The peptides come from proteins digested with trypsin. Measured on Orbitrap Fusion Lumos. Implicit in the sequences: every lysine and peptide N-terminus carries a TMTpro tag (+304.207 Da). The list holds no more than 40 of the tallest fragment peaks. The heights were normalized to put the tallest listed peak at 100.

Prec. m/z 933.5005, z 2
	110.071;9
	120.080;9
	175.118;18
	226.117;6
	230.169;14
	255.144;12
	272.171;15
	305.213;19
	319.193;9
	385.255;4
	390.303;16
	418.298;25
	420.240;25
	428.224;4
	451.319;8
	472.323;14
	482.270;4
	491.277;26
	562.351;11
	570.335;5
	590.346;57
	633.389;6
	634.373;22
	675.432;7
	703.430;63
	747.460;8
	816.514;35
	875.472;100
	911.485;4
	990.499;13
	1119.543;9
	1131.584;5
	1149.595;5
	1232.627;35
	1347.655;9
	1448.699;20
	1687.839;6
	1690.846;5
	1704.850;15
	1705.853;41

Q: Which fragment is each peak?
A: 175.118 [y1], 272.171 [y2], 385.255 [y3], 570.335 [y5], 875.472 [y8], 990.499 [y9], 1119.543 [y10], 1232.627 [y11], 1347.655 [y12], 1448.699 [y13], 418.298 [b1], 634.373 [b3], 747.460 [b4], 1149.595 [b8], 255.144 [y2-NH3], 482.270 [y4-NH3], 1131.584 [b8-H2O], 390.303 [a1], 120.080 [imm F], 305.213 [cleaved tag]

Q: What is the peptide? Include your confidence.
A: ITDIEN[Deamidated]GTFANIPR
Conf.: very high, 99%

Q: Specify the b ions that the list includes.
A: b1, b3, b4 and b8.